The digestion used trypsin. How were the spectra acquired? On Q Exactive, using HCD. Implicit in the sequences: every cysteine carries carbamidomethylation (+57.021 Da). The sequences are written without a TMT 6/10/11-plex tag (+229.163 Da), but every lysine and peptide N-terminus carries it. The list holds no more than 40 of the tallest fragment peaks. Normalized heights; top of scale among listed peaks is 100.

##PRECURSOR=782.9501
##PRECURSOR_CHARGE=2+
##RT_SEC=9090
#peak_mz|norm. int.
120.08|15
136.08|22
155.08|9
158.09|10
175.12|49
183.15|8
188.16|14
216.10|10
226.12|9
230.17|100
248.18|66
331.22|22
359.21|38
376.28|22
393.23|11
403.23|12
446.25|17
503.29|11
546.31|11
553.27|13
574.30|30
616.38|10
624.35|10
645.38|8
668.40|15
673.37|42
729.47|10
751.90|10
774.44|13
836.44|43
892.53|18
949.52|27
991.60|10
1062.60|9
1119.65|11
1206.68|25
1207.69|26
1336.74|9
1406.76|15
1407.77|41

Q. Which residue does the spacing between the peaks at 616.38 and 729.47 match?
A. The step is 113.09; leucine or isoleucine (L/I) has residue mass 113.08 and matches it.

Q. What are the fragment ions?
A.
175.12: y1
503.29: y5
616.38: y6
729.47: y7
892.53: y8
991.60: y9
1119.65: y10
1206.68: y11
359.21: b1
446.25: b2
574.30: b3
673.37: b4
836.44: b5
949.52: b6
1062.60: b7
158.09: y1-17
331.22: a1
546.31: a3
645.38: a4
216.10: internal-SQ
136.08: Y immonium
230.17: cleaved tag
1207.69: y11 M+1

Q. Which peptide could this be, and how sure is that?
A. ESQVYLLGTGLR
Conf.: 99%
Close rivals: none close

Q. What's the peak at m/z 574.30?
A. m/z 574.30 is labelled b3, which refers to the first 3 residues (ESQ), charge 1+.

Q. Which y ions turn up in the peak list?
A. y1, y5, y6, y7, y8, y9, y10 and y11.